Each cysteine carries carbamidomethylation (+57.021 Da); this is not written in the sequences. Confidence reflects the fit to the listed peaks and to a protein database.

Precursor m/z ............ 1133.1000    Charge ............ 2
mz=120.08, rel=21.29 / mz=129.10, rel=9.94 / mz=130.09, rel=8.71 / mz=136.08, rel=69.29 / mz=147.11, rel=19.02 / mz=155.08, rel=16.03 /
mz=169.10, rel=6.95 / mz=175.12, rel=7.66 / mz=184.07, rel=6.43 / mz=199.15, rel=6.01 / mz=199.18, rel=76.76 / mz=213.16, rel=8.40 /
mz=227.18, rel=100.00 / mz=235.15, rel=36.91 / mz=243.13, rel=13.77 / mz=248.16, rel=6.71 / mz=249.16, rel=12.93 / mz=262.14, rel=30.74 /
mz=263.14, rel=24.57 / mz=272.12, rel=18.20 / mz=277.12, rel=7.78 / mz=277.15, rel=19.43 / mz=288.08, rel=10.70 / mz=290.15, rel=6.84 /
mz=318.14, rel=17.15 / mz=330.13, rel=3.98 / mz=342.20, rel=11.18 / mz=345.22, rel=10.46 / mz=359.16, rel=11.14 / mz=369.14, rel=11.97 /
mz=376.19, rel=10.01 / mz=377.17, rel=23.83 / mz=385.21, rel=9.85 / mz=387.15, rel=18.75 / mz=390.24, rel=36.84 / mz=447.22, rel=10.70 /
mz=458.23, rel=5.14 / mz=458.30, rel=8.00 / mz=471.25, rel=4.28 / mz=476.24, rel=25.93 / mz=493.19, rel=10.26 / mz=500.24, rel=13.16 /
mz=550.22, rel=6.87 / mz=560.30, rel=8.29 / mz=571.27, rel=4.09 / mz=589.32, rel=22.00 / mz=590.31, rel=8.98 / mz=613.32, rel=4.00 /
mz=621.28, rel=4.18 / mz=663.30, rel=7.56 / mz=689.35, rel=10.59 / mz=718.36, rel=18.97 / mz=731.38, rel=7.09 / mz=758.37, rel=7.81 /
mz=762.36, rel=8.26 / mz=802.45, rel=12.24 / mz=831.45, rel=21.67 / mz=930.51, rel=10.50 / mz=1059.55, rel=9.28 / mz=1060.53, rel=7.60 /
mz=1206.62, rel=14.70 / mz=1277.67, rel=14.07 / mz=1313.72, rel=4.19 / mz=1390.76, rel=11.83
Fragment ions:
ion	m/z
F immonium	120.08
y1-H2O	129.10
y1-NH3	130.09
Y immonium	136.08
y1	147.11
a2	199.18
VL internal	213.16
b2	227.18
YV-CO internal	235.15
LE internal	243.13
IY-CO internal	249.16
y2	262.14
YV internal	263.14
DGV internal	272.12
FE internal	277.12
IY internal	277.15
DDG internal	288.08
VDD internal	330.13
EVL internal	342.20
y3-H2O	359.16
FEV internal	376.19
y3	377.17
DGVL internal	385.21
VDDG internal	387.15
b3	390.24
AFEV internal	447.22
y4-H2O	458.23
EVLE internal	471.25
y4	476.24
YVDD internal	493.19
y5	589.32
y6	718.36
b7-H2O	758.37
y7	831.45
y8	930.51
b11	1206.62
y11	1277.67
y12	1390.76
Top candidate: IIYVDDGVLAFEVLEIVDDK
Posterior probability: 99%
Precursor mass error: +1.2 ppm; Organism: Neurospora crassa; Observed mass: 2264.185 Da

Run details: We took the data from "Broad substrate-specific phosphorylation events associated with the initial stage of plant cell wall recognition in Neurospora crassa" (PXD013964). Organism(s): Neurospora crassa. The peptides result from digestion with trypsin. Acquisition was done on Q Exactive.